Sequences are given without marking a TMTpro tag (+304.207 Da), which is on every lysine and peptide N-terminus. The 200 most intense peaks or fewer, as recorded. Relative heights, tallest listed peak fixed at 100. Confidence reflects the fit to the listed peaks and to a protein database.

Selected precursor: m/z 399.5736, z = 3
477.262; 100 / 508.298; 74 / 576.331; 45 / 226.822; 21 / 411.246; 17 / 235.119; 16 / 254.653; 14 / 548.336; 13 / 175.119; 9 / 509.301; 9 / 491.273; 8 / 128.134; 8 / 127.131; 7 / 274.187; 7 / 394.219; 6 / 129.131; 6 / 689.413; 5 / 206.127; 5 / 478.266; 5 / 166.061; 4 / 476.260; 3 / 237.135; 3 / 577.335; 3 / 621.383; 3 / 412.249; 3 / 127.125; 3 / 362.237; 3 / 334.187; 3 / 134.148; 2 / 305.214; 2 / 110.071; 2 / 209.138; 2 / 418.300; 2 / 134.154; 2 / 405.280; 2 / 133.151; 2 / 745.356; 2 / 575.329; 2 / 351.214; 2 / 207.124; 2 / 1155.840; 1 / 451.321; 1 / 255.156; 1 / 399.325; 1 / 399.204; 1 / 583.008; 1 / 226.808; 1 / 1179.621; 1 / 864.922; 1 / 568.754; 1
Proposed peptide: GDVIPHVR (99%)
Modified residues: only the fixed ones; Elemental formula: C47[13C]7H90N14[15N]2O14; Theoretical neutral mass: 1195.6998 Da; Explained intensity: 89%; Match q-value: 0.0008; From protein: Uncharacterized protein (Bd2787, Q6MJJ0); Residues: 70-77; Species: Bdellovibrio bacteriovorus; Residues the ladder does not order: none
Identified fragments: 110.071 (immonium H); 127.125 (tag reporter); 127.131 (tag reporter); 128.134 (tag reporter); 129.131 (tag reporter); 133.151 (tag reporter); 134.148 (tag reporter); 134.154 (tag reporter); 175.119 (y1); 206.127 (y3^2); 207.124 (PH-CO internal); 209.138 (HV-CO internal); 235.119 (PH internal); 237.135 (HV internal); 254.653 (y4^2); 255.156 (y4^2 iso1); 274.187 (y2); 305.214 (cleaved tag); 334.187 (PHV internal); 362.237 (b1); 394.219 (y3-NH3); 411.246 (y3); 412.249 (y3 iso1); 477.262 (b2); 478.266 (b2 iso1); 491.273 (y4-NH3); 508.298 (y4); 509.301 (y4 iso1); 548.336 (a3); 576.331 (b3); 577.335 (b3 iso1); 621.383 (y5); 689.413 (b4)

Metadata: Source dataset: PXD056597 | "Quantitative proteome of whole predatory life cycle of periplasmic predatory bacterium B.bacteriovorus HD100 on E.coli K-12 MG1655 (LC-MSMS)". The sample under study is from Bdellovibrio bacteriovorus HD100. Enzymatic digestion was performed using trypsin. The mass spectrometer used for acquisition was Orbitrap Fusion Lumos.